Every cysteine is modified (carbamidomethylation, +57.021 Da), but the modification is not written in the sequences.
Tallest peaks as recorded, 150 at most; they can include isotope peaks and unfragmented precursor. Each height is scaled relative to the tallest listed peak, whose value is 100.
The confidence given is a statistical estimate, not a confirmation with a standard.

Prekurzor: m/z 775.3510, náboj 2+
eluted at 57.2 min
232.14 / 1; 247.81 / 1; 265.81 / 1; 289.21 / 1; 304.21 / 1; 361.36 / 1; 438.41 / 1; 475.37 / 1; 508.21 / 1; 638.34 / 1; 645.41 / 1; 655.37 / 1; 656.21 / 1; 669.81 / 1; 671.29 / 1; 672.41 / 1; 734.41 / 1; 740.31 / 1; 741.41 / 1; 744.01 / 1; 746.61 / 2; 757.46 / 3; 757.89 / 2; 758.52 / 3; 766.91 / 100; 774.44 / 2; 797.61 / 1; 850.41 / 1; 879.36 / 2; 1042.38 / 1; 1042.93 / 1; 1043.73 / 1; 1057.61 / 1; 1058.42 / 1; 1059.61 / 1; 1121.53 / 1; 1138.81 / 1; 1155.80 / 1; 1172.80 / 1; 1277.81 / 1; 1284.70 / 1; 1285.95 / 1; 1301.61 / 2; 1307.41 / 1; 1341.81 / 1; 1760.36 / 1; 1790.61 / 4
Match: QHELYLQYNEGR (0.60)
Observed mass: 1548.687 Da
Fragment annotation: none

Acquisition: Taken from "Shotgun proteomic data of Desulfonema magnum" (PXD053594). The sample derives from Desulfonema magnum str. Montpellier. The sample was digested using trypsin. The spectra were recorded on Bruker Daltonics amaZon series. Fragment tolerance: 0.5 m/z.